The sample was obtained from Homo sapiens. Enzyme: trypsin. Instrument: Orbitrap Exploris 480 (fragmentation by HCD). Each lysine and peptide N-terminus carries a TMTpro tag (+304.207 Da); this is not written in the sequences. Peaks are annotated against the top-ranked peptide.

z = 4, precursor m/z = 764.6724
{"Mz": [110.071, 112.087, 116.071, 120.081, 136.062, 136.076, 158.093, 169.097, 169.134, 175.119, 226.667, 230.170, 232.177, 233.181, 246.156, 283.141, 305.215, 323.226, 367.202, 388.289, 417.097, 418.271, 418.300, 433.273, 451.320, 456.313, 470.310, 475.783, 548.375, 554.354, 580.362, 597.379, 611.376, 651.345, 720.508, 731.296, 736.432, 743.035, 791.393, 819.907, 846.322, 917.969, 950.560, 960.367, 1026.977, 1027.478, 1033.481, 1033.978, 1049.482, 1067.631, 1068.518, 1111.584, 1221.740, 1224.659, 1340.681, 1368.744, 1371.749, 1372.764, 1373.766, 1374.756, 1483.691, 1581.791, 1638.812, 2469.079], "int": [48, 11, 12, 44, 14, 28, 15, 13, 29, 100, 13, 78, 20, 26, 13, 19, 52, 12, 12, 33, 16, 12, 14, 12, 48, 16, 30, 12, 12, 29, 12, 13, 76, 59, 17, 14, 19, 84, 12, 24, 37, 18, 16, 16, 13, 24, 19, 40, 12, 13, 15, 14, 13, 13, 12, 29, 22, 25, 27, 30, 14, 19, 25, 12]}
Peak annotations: 175.119 (y1); 720.508 (y3); 418.271 (y4²⁺); 950.560 (y5); 475.783 (y5²⁺); 1340.681 (y9); 1581.791 (y12); 791.393 (y12²⁺); 1638.812 (y13); 819.907 (y13²⁺); 917.969 (y15²⁺); 470.310 (b3²⁺); 554.354 (b5²⁺); 1221.740 (b6); 611.376 (b6²⁺); 158.093 (y1-NH3); 283.141 (int PAN); 112.087 (R-NH3 immonium); 305.215 (intact tag)
Peptide: KTTPANPVGPSGGMSDDDKIR (0.99)
Chemical formula: C112[13C]21H222N30[15N]6O42S; Calculated mass: 3054.6590 Da; Mass error: +0.5 ppm; Bond coverage: 10 of 20; Protein match: Conserved oligomeric Golgi complex subunit 2 (COG2, Q14746); Order not fixed by the main ion series: K1-T3, P4-A5, P7-V8, P10-G12, G13-D16, K19-I20